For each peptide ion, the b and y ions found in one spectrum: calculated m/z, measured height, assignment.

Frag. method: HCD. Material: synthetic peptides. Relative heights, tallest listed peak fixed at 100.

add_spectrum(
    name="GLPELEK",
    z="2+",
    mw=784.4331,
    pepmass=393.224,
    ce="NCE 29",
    mzs=[147.113, 171.113, 276.155, 308.171, 389.239, 518.282, 615.335],
    intensities=[10, 15, 7, 100, 22, 17, 82],
    assignment=["y1", "b2", "y2", "y5++", "y3", "y4", "y5"]
)

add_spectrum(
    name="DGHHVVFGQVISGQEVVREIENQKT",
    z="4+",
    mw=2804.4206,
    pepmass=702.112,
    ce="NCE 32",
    mzs=[120.066, 248.160, 273.625, 310.115, 323.159, 376.219, 396.693, 425.204, 431.219, 447.173, 489.233, 538.767, 546.242, 558.804, 595.309, 608.338, 619.305, 638.825, 645.310, 672.859, 732.389, 736.889, 765.400, 792.379, 808.916, 849.400, 865.458, 914.992, 977.459, 1007.532, 1017.532, 1076.527, 1116.601],
    intensities=[2, 20, 3, 7, 9, 4, 16, 15, 2, 24, 100, 33, 41, 2, 3, 3, 7, 2, 50, 5, 3, 5, 29, 16, 91, 15, 60, 16, 38, 2, 3, 13, 2],
    assignment=["y1", "y2", "b5++", "b3", "b6++", "y3", "b7++", "b8++", "y7++", "b4", "b9++", "b10++", "b5", "y9++", "b11++", "y10++", "y5", "b12++", "b6", "y11++", "y6", "y12++", "y13++", "b7", "y14++", "b8", "y15++", "y16++", "b9", "y18++", "y8", "b10", "y9"]
)

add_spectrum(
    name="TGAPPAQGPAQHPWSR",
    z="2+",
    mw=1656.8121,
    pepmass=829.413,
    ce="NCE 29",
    mzs=[159.076, 175.119, 230.114, 262.151, 495.256, 545.283, 623.315, 666.334, 680.336, 682.342, 714.860, 978.490, 1035.512, 1113.544, 1163.570, 1331.660],
    intensities=[4, 4, 4, 2, 4, 13, 6, 8, 4, 4, 100, 4, 15, 4, 6, 13],
    assignment=["b2", "y1", "b3", "y2", "b6", "y4", "b7", "y12++", "b8", "y5", "y13++", "y8", "y9", "b12", "y10", "y12"]
)

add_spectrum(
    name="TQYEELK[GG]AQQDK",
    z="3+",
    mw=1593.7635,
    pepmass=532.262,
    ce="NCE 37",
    mzs=[147.113, 230.114, 262.140, 390.198, 393.177, 416.220, 472.762, 518.257, 522.219, 589.294, 651.262, 683.336, 764.346, 831.432, 944.516, 1073.559, 1202.601],
    intensities=[16, 59, 26, 24, 9, 6, 4, 21, 5, 100, 4, 1, 2, 24, 8, 10, 3],
    assignment=["y1", "b2", "y2", "y3", "b3", "y6++", "y7++", "y4", "b4", "y5", "b5", "y10++", "b6", "y6", "y7", "y8", "y9"]
)

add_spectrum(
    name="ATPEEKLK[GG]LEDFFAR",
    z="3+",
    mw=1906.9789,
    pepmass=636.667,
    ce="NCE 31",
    mzs=[173.092, 175.119, 246.156, 393.224, 540.293, 570.296, 626.838, 655.320, 656.325, 690.885, 755.407, 784.362, 819.928, 868.454, 897.446, 1139.584, 1252.668],
    intensities=[16, 3, 3, 3, 11, 3, 2, 13, 3, 8, 25, 15, 26, 100, 16, 5, 5],
    assignment=["b2", "y1", "y2", "y3", "y4", "y8++", "y9++", "y5", "b6", "y10++", "y11++", "y6", "y12++", "y13++", "y7", "y8", "y9"]
)

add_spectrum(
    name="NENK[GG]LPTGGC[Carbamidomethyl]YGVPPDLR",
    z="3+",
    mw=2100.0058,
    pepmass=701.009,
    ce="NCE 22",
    mzs=[175.119, 244.093, 288.203, 299.171, 348.706, 357.182, 358.136, 403.230, 458.748, 500.283, 538.763, 593.269, 597.336, 600.274, 674.801, 694.835, 703.312, 713.358, 751.377, 752.846, 911.458, 916.489, 929.467, 1025.501, 1185.532, 1388.663, 1405.616, 1504.685],
    intensities=[1, 9, 11, 30, 1, 1, 2, 1, 1, 4, 2, 4, 100, 7, 4, 30, 12, 23, 10, 17, 2, 8, 10, 2, 3, 3, 1, 6],
    assignment=["y1", "b2", "y2", "y5++", "y6++", "b5++", "b3", "y3", "y8++", "y4", "y9++", "b10++", "y5", "b4", "b11++", "y13++", "b12++", "b5", "y14++", "b13++", "b7", "y8", "y16++", "b9", "b10", "y13", "b12", "b13"]
)

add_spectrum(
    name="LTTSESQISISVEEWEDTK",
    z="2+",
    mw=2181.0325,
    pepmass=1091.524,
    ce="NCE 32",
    mzs=[147.113, 215.139, 248.160, 363.187, 403.219, 492.230, 532.261, 619.293, 678.309, 747.352, 807.352, 860.436, 936.395, 947.468, 1035.463, 1122.495, 1235.579, 1322.611, 1435.695, 1563.754, 1650.786, 1779.828, 1866.860],
    intensities=[8, 17, 33, 21, 3, 27, 7, 5, 47, 16, 30, 9, 43, 4, 29, 66, 29, 100, 30, 4, 21, 3, 4],
    assignment=["y1", "b2", "y2", "y3", "b4", "y4", "b5", "b6", "y5", "b7", "y6", "b8", "y7", "b9", "y8", "y9", "y10", "y11", "y12", "y13", "y14", "y15", "y16"]
)

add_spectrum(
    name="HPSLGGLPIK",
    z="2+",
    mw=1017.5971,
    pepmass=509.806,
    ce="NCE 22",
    mzs=[147.113, 235.119, 260.197, 322.151, 357.250, 380.211, 435.235, 441.276, 584.377, 662.362, 697.461, 784.493, 872.499, 881.545],
    intensities=[12, 61, 2, 1, 11, 7, 1, 100, 5, 14, 4, 50, 9, 49],
    assignment=["y1", "b2", "y2", "b3", "y3", "b8++", "b4", "y9++", "y6", "b7", "y7", "y8", "b9", "y9"]
)

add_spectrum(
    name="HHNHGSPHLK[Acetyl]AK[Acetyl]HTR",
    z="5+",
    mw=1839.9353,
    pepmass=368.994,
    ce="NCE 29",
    mzs=[138.066, 175.119, 195.088, 263.617, 275.125, 276.167, 292.128, 292.169, 302.136, 327.688, 335.644, 358.877, 384.170, 389.168, 391.228, 412.741, 413.226, 452.700, 469.283, 537.812, 583.331, 586.338, 594.294, 654.368, 670.280, 824.474, 937.558],
    intensities=[6, 36, 14, 20, 59, 100, 10, 11, 4, 12, 39, 18, 15, 6, 26, 61, 83, 21, 40, 30, 32, 17, 4, 85, 12, 38, 14],
    assignment=["b2++", "y1", "b3++", "b4++", "b2", "y2", "b5++", "y4++", "b8+++", "y5++", "b6++", "y8+++", "b7++", "b3", "y9+++", "y6++", "y3", "b8++", "y7++", "y8++", "y4", "y9++", "b10++", "y5", "b6", "y6", "y7"]
)